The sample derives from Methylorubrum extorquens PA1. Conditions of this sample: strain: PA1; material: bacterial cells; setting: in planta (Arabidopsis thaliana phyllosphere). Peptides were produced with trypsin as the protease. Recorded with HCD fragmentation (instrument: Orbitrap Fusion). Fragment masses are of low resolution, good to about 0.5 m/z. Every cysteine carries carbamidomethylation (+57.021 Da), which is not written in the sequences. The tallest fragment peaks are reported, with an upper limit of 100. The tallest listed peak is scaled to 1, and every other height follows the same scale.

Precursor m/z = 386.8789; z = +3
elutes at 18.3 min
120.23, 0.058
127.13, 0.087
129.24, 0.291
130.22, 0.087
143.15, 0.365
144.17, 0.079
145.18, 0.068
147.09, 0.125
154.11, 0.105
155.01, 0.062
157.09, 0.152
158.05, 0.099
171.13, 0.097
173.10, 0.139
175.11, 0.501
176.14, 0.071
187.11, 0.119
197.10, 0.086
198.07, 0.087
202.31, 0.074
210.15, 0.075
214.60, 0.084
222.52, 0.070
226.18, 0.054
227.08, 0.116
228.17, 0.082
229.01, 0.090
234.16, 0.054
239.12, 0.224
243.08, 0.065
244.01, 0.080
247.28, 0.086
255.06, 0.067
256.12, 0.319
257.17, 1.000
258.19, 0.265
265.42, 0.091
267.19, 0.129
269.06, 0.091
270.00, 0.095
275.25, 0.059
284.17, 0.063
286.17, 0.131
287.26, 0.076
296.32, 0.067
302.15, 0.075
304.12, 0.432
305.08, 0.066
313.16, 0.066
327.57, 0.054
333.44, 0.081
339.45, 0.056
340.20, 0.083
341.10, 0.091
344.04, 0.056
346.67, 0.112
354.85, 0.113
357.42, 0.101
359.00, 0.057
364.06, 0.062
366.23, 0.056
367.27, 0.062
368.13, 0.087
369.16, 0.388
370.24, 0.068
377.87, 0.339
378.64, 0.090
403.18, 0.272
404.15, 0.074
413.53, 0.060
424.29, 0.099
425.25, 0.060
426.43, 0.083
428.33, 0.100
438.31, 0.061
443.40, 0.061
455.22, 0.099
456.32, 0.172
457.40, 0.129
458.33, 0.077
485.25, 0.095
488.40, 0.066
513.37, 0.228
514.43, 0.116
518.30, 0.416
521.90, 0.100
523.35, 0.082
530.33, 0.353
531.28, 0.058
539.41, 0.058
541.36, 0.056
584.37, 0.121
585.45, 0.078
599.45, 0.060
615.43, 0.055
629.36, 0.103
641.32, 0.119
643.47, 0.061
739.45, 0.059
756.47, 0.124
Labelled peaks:
- 175.11: y1
- 304.12: y2
- 403.18: y3
- 518.30: y4
- 530.33: y9^2
- 256.12: b2
- 369.16: b3
- 456.32: b4
- 513.37: b5
- 257.17: b5^2
- 641.32: b6
- 756.47: b7
- 428.33: b8^2
- 157.09: y1-H2O
- 286.17: y2-H2O
- 239.12: b2-NH3
- 438.31: b4-H2O
- 370.24: b3+i
- 404.15: y3+i
Shortlist: {"VRLSGQDVER": 0.99}
Monoisotopic mass: 1157.6153 Da | Precursor mass error: -0.4 ppm | Share of listed intensity explained: 41% | Bonds covered: 9 of 9 | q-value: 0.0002 | Neutral mass: 1157.615 Da | Residues whose order the peaks leave open: none